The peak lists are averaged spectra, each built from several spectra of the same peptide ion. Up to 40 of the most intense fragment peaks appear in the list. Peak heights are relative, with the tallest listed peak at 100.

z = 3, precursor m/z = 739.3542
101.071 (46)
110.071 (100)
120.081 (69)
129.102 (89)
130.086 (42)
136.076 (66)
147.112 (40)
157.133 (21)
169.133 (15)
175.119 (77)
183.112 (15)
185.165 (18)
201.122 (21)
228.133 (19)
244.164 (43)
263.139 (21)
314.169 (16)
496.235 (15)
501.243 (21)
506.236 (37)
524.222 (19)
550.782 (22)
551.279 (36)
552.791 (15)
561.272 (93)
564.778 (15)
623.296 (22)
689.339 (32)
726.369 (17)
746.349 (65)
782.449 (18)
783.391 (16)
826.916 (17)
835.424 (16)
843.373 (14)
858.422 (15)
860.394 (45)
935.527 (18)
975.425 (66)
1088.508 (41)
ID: E[Glu->pyro-Glu]FQHVDKYVLDNGQGGSGQR (highly likely, 90%)
Modified residues: cyclisation to pyroglutamate on E1
Formula: C95H142N30O32
Theoretical neutral mass: 2215.0406 Da
Matched intensity: 61%
Source protein: Tryptophan biosynthesis protein TrpCF (trpC, P00909)
Species: Escherichia coli
Assigned peaks: 110.071 [imm. H], 561.272 [y6+], 175.119 [y1+], 120.081 [imm. F], 975.425 [y10+], 136.076 [imm. Y], 746.349 [y8+], 101.071 [imm. Q], 860.394 [y9+], 1088.508 [y11+], 506.236 [b8-H2O++], 689.339 [y7+], 623.296 [b5+], 263.139 [YV internal], 524.222 [b4+], 564.778 [b9++], 496.235 [a4+], 843.373 [y9-NH3+]

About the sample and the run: The biological material was derived from Escherichia coli. Fragmentation by HCD.